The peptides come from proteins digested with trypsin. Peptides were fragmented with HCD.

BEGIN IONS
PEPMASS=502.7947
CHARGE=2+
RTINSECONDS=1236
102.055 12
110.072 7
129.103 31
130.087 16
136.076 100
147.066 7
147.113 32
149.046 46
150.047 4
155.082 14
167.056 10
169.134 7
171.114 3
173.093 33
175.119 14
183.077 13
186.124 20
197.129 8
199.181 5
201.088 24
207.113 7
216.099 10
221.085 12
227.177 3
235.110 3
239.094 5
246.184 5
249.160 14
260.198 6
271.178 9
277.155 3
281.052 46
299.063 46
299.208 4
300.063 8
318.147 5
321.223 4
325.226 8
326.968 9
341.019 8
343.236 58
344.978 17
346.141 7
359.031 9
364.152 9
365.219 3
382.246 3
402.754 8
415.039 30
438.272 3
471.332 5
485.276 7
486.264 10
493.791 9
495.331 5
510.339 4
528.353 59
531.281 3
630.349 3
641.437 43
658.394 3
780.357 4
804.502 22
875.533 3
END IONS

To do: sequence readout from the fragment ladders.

The precursor at m/z 502.7947, charge 2+, has a neutral mass of 1003.575 Da.

y-ion ladder, read starting at the C-terminus, from H2O plus a proton (19.018):
y1 147.113: +128.095 = K
y2 246.184: +99.071 = V
y3 343.236: +97.052 = P
y4 471.332: +128.096 = K
y5 528.353: +57.021 = G
y6 641.437: +113.084 = L/I
y7 804.502: +163.065 = Y
y8 875.533: +71.031 = A
Remainder from the last y ion to MH+: 129.05 = E

Here is the b series, read from the N-terminus and starting from a proton (1.007):
b2 201.088: +200.081 = a gap (could be A + E, or C + P, in either order)
b3 364.152: +163.064 = Y

EAYLGKPVK, calculated mass 1003.570 Da, is the peptide that was matched. The mass differences alone cannot distinguish L from I.

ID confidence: 99%
Marked peaks:
| m/z | ion |
|---|---|
| 147.11 | y1 |
| 246.18 | y2 |
| 343.24 | y3 |
| 471.33 | y4 |
| 528.35 | y5 |
| 641.44 | y6 |
| 321.22 | y6(2+) |
| 804.50 | y7 |
| 402.75 | y7(2+) |
| 875.53 | y8 |
| 438.27 | y8(2+) |
| 201.09 | b2 |
| 364.15 | b3 |
| 129.10 | y1-H2O |
| 130.09 | y1-NH3 |
| 325.23 | y3-H2O |
| 183.08 | b2-H2O |
| 346.14 | b3-H2O |
| 102.06 | a1 |
| 173.09 | a2 |
| 493.79 | p-H2O(2+) |
| 169.13 | internal PV-CO |
| 171.11 | internal LG |
| 186.12 | internal GK |
| 197.13 | internal PV |
| 207.11 | internal AY-CO |
| 235.11 | internal AY |
| 249.16 | internal YL-CO |
| 277.16 | internal YL |
| 299.21 | internal LGK |
| 382.25 | internal GKPV |
| 136.08 | immonium Y |